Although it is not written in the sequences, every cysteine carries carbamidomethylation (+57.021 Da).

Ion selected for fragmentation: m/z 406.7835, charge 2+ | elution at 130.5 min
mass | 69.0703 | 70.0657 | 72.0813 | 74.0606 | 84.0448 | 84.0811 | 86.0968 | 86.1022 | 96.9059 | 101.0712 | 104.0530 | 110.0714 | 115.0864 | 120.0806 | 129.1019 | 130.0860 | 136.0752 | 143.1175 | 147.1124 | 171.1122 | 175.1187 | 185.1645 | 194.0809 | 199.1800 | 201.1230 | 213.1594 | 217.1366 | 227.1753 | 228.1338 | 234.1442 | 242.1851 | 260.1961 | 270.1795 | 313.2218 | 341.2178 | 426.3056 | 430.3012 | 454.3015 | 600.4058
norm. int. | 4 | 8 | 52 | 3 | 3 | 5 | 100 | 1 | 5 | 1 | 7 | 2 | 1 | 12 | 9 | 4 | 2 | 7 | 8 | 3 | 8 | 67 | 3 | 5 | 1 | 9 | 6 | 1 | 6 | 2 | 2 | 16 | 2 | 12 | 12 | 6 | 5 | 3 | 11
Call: VIGIGILK
Confidence in the match: 0.95
Formula: C39H73N9O9; Monoisotopic mass: 811.5531 Da; Error: -0.8 ppm; Matched intensity: 78%; Cleavages seen: 5 of 7; Neutral mass: 811.552 Da; Order taken from the database: V1-I2, G5-I6
Annotation:
- y1, 147.1124
- y2, 260.1961
- y4, 430.3012
- y6, 600.4058
- b2, 213.1594
- b3, 270.1795
- y1-H2O, 129.1019
- y1-NH3, 130.0860
- a2, 185.1645
- a3, 242.1851
- internal IG-CO, 143.1175
- internal IG, 171.1122
- internal IL-CO, 199.1800
- internal IL, 227.1753
- internal GIG, 228.1338
- internal IGIG, 341.2178
- Imm-V, 72.0813
- Imm-K-NH3, 84.0811
- Imm-L/I, 86.0968

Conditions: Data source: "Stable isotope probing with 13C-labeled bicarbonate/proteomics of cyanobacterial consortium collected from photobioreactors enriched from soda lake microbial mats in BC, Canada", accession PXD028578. Recorded for this sample: organism: cyanobacterial consortium (Candidatus Phormidium alkaliphilum with heterotrophic bacteria); material: cell pellet; treatment: 13C-bicarbonate (2% 13C); setting: stirred photobioreactor, 16:8 h light:dark. The protease used was trypsin. Instrument: Q Exactive; fragmentation: HCD.